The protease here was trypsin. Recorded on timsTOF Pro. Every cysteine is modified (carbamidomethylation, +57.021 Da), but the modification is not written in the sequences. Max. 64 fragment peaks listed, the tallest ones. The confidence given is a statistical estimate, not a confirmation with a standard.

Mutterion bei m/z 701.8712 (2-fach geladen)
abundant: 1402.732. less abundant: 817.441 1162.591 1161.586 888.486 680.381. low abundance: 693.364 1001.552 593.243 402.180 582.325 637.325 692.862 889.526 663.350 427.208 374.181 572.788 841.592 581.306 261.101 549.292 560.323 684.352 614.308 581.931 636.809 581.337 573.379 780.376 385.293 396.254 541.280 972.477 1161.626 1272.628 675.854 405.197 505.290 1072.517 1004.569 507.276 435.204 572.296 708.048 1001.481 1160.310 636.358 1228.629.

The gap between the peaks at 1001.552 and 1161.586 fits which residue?
The spacing of 160.034 matches cysteine (C) with carbamidomethylation, whose residue mass is 160.031.

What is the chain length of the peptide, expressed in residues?
Its length is 12 residues.

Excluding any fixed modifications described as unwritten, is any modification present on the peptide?
Negative.

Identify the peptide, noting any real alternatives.
LQCLAHGTHPIR (99%)

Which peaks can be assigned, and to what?
precursor: 1402.732
y7: 817.441
y10 13C: 1162.591
y10: 1161.586
y8: 888.486
y6: 680.381
precursor-NH3^2+: 693.364
y9: 1001.552
b3: 402.180
precursor-H2O^2+: 692.862
y6-NH3: 663.350
a3: 374.181
y10-NH3^2+: 572.788
y10^2+: 581.306
y11-NH3^2+: 636.809
b7: 780.376
y11-NH3: 1272.628
y4-NH3: 505.290
y10-H2O^2+: 572.296
b9-NH3: 1001.481
b11: 1228.629

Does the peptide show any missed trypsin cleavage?
There are none.

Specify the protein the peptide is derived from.
Basement membrane-specific heparan sulfate proteoglycan core protein-like isoform X1 (LOC109088265, A0A9Q9XY61, Cyprinus carpio), residues 327 to 338; the same sequence is also encoded elsewhere (other genes: 3).

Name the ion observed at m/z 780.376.
That peak, m/z 780.376, is b7: the first 7 residues (LQCLAHG), charge 1+.